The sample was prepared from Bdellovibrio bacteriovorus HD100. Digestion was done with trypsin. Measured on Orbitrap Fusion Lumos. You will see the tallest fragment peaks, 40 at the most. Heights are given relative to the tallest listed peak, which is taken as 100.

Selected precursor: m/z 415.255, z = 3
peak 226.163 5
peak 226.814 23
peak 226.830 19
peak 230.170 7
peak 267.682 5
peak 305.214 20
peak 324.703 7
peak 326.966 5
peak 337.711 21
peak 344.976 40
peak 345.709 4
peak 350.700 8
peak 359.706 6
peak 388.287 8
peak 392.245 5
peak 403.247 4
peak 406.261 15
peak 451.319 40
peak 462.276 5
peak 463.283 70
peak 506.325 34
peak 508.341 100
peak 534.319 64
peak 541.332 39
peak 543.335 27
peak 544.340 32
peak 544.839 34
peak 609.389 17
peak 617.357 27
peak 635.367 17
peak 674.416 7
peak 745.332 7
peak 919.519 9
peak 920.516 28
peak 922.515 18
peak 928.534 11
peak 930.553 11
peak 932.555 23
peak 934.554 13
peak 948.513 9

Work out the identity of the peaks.
451.319 -> y1 +K(+304.21) | 226.163 -> y1++ | 508.341 -> y2 +G | 609.389 -> y3 +T | 406.261 -> b1 +(+304.21)-T | 463.283 -> b2 +G | 534.319 -> b3 +A | 635.367 -> b4 +T | 617.357 -> b4-H2O | 506.325 -> a3 | 305.214 -> tag ion

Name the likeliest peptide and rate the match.
(+304.21)-TGATTGK(+304.21)
P(correct): 99%

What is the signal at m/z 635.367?
That peak, m/z 635.367, is b4: the first 4 residues (TGAT), charge 1+.